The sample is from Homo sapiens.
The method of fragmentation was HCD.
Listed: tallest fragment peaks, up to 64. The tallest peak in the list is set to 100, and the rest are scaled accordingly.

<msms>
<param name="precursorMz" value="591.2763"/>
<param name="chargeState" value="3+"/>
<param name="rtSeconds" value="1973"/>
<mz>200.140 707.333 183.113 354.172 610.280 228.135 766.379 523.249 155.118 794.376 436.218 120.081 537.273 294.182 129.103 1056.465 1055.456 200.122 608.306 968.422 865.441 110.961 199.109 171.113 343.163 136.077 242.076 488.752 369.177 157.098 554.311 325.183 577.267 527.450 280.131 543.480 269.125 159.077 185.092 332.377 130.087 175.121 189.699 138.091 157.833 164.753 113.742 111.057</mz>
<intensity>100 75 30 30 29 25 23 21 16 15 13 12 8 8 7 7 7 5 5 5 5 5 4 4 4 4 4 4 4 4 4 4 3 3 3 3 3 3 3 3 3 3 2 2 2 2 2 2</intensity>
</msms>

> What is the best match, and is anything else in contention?
NLPTGSFSSSSPSSSSSR (0.99)

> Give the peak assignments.
a2+ (200.14), y7+ (707.33), y7++ (354.17), y6+ (610.28), b2+ (228.14), y5+ (523.25), y8+ (794.38), y4+ (436.22), imm. F (120.08), y11+ 13C (1056.47), y11+ (1055.46), y10+ (968.42), internal-PT (199.11), internal-PT-CO (171.11), internal-PTGS (343.16), internal-SP-CO (157.10), b3+ (325.18), internal-PTGSFS (577.27), internal-TG (159.08), internal-SP (185.09), y1+ (175.12)

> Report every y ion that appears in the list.
y1, y4, y5, y6, y7, y8, y10 and y11.